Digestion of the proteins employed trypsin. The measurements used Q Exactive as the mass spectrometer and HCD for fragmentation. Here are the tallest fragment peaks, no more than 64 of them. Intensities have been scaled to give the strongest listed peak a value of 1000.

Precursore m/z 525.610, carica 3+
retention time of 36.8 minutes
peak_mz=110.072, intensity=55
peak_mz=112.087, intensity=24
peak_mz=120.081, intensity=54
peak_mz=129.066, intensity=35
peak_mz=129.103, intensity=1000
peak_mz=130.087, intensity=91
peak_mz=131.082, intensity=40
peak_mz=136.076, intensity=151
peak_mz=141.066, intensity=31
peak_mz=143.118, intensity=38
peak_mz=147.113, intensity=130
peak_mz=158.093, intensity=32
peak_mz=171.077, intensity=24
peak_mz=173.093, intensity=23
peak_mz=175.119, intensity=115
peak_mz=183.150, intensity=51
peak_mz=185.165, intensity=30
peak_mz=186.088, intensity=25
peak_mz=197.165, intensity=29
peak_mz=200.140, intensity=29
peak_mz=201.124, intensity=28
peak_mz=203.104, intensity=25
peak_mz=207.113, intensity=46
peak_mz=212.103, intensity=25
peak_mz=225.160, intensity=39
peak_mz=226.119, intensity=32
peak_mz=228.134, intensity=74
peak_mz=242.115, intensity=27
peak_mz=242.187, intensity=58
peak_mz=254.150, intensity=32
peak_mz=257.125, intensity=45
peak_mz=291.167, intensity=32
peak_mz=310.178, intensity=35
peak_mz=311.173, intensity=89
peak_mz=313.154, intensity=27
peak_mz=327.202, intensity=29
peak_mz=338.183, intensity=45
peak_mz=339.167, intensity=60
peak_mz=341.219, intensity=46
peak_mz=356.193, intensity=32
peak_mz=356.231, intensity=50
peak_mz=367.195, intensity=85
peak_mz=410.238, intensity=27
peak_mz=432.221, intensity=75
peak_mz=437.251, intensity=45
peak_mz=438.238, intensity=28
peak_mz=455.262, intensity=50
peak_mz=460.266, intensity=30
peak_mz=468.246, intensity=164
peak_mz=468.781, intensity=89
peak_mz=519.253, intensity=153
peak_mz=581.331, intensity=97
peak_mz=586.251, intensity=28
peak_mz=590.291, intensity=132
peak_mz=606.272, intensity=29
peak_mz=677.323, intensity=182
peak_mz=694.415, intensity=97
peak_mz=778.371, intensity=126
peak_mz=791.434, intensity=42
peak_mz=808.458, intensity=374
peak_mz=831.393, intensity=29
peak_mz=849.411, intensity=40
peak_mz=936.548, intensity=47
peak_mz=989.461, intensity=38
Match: QGAVVIGTATSASGAER
Confidence in the match: high
Modified residues: none
Elemental formula: C64H111N21O25
Bond coverage: 11 of 16
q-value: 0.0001
Observed mass: 1573.808 Da
Matched peaks:
  112.087 imm. R-17
  158.093 a2
  175.119 y1
  186.088 b2
  228.134 internal-GAV
  257.125 b3
  327.202 internal-GAVV
  338.183 b4-18
  339.167 y7(2+)
  356.193 b4
  432.221 y4
  437.251 b5-18
  438.238 b5-17
  455.262 b5
  519.253 y5
  590.291 y6
  677.323 y7
  778.371 y8
  831.393 y9-18
  849.411 y9
  989.461 y11-18